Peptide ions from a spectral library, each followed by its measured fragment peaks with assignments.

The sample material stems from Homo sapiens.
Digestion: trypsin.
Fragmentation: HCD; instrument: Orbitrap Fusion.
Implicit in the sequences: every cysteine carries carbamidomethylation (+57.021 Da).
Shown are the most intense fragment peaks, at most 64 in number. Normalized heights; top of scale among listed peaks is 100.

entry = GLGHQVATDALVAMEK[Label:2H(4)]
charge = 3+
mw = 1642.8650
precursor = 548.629
  mz:120.080 int:11
  mz:129.102 int:7
  mz:133.127 int:12 = y1-H2O
  mz:134.112 int:7 = y1-NH3
  mz:136.077 int:11
  mz:143.117 int:21 = a2
  mz:151.138 int:12 = y1
  mz:157.133 int:9 = int(AL-CO)
  mz:164.453 int:8
  mz:171.112 int:9 = b2
  mz:175.119 int:7
  mz:176.843 int:6
  mz:185.128 int:7 = int(AL)
  mz:185.164 int:12 = int(LV-CO)
  mz:201.123 int:11
  mz:210.025 int:17
  mz:211.008 int:7
  mz:213.161 int:7 = int(LV)
  mz:217.081 int:18 = int(TD)
  mz:229.117 int:11
  mz:243.732 int:9
  mz:258.144 int:6
  mz:262.169 int:20 = y2-H2O
  mz:280.180 int:20 = y2
  mz:282.665 int:22
  mz:284.197 int:13 = int(ALV)
  mz:288.119 int:11 = int(ATD)
  mz:300.154 int:11 = int(DAL)
  mz:309.669 int:7
  mz:310.173 int:8
  mz:318.185 int:23
  mz:323.146 int:11 = int(GHQ)
  mz:365.195 int:13 = b4
  mz:397.626 int:7
  mz:411.219 int:30 = y3
  mz:431.205 int:16
  mz:440.220 int:21 = b9++
  mz:475.741 int:16 = b10++
  mz:481.253 int:9
  mz:482.260 int:75 = y4
  mz:493.254 int:27 = b5
  mz:564.324 int:11 = a6
  mz:577.294 int:8
  mz:580.322 int:10
  mz:581.327 int:100 = y5
  mz:592.322 int:45 = b6
  mz:663.360 int:34 = b7
  mz:694.410 int:47 = y6
  mz:705.299 int:13
  mz:764.415 int:8 = b8
  mz:765.444 int:21 = y7
  mz:861.417 int:9 = b9-H2O
  mz:868.456 int:17
  mz:879.441 int:34 = b9
  mz:880.453 int:38
  mz:881.472 int:8
  mz:883.460 int:7
  mz:932.456 int:13 = b10-H2O
  mz:950.469 int:44 = b10
  mz:981.519 int:19 = y9
  mz:997.507 int:12
  mz:1063.557 int:14 = b11
  mz:1349.687 int:7
  mz:1476.917 int:8
//
How sure: 0.99

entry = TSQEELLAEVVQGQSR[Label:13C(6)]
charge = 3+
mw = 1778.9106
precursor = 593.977
  mz:120.081 int:20
  mz:129.102 int:8
  mz:133.086 int:11
  mz:136.076 int:61
  mz:142.405 int:14
  mz:142.439 int:11
  mz:142.471 int:8
  mz:147.113 int:9
  mz:159.091 int:39
  mz:163.474 int:8
  mz:163.515 int:7
  mz:163.555 int:7
  mz:173.128 int:25
  mz:180.101 int:11
  mz:186.087 int:8
  mz:191.558 int:8
  mz:193.097 int:8
  mz:201.087 int:11
  mz:201.123 int:10
  mz:204.984 int:8
  mz:205.166 int:7
  mz:210.026 int:14
  mz:214.452 int:9
  mz:215.139 int:9
  mz:240.134 int:7
  mz:261.128 int:7
  mz:264.110 int:8
  mz:266.160 int:8
  mz:282.154 int:9 = y5-H2O++
  mz:355.069 int:23
  mz:372.168 int:11
  mz:392.214 int:25
  mz:395.661 int:13
  mz:396.228 int:9 = y3
  mz:416.400 int:9
  mz:443.584 int:9
  mz:449.243 int:18
  mz:453.249 int:88 = y4
  mz:454.245 int:9
  mz:457.097 int:10
  mz:491.282 int:17
  mz:564.281 int:16 = y5-NH3
  mz:566.357 int:11
  mz:580.308 int:12
  mz:581.311 int:100 = y5
  mz:592.331 int:55
  mz:654.328 int:11
  mz:672.372 int:23
  mz:680.377 int:88 = y6
  mz:688.313 int:21 = b6
  mz:705.424 int:10
  mz:779.448 int:27 = y7
  mz:783.386 int:11 = b7-H2O
  mz:785.460 int:12
  mz:800.430 int:29
  mz:801.413 int:39 = b7
  mz:802.427 int:13
  mz:897.481 int:25
  mz:903.398 int:12
  mz:908.493 int:19 = y8
  mz:934.530 int:11
  mz:979.533 int:18 = y9
  mz:994.543 int:12
  mz:1001.477 int:15 = b9
//
How sure: 0.99